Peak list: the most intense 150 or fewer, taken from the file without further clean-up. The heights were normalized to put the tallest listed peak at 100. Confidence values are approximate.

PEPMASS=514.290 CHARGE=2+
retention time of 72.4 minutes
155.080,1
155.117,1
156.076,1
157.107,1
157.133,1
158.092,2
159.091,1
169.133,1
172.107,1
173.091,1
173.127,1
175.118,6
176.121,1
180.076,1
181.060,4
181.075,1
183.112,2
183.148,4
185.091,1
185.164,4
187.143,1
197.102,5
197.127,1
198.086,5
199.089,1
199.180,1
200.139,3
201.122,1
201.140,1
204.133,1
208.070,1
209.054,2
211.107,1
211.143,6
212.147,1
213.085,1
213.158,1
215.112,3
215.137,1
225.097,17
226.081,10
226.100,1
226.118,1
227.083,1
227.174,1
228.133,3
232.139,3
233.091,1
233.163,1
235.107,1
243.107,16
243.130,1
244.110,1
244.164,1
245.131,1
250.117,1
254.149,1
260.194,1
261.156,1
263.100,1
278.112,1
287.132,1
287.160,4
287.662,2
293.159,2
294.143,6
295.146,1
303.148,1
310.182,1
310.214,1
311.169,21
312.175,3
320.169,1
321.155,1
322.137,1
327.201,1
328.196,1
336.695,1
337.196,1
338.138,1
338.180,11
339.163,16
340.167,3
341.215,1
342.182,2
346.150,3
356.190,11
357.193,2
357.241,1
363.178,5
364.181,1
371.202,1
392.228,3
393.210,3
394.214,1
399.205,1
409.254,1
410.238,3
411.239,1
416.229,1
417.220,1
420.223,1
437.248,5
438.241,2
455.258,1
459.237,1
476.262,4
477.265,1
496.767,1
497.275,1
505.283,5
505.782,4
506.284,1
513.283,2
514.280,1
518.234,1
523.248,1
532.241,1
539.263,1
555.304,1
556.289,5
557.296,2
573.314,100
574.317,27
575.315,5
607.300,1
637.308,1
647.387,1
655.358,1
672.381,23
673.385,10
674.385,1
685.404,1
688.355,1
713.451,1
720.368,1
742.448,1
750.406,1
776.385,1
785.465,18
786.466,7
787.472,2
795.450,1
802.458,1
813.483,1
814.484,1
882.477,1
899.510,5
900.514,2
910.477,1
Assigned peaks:
175.118,y1
232.139,y2
363.178,y3
476.262,y4
573.314,y5
287.160,y5^2+
672.381,y6
336.695,y6^2+
785.465,y7
899.510,y8
243.107,b2
356.190,b3
455.258,b4
157.107,y1-H2O
158.092,y1-NH3
346.150,y3-NH3
459.237,y4-NH3
556.289,y5-NH3
655.358,y6-NH3
882.477,y8-NH3
225.097,b2-H2O
226.081,b2-NH3
338.180,b3-H2O
339.163,b3-NH3
437.248,b4-H2O
647.387,b6-H2O
215.112,a2
328.196,a3
505.283,prec-H2O^2+
169.133,int VP-CO
183.148,int PL-CO
185.164,int IV-CO
197.127,int VP
200.139,int NI-CO
211.143,int PL
213.158,int IV
228.133,int NI
245.131,int LM
327.201,int NIV
342.182,int PLM
399.205,int PLMG
176.121,y1 isotope
201.140,int NI-CO isotope
212.147,int PL isotope
226.100,b2-H2O isotope
227.083,b2-NH3 isotope
244.110,b2 isotope
287.662,y5^2+ isotope
340.167,b3-NH3 isotope
357.193,b3 isotope
364.181,y3 isotope
477.265,y4 isotope
505.782,prec-H2O^2+ isotope
506.284,prec-H2O^2+ 2nd isotope
557.296,y5-NH3 isotope
574.317,y5 isotope
575.315,y5 2nd isotope
673.385,y6 isotope
674.385,y6 2nd isotope
786.466,y7 isotope
787.472,y7 2nd isotope
900.514,y8 isotope
Sequence: QNIVPLMGR
Estimated probability: 99%
Competing matches: none
Formula: C44H78N14O12S; Theoretical neutral mass: 1026.5644 Da; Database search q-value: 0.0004; Observed mass: 1026.565 Da

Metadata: Proteins were cut into peptides with trypsin. Instrument used: Q Exactive.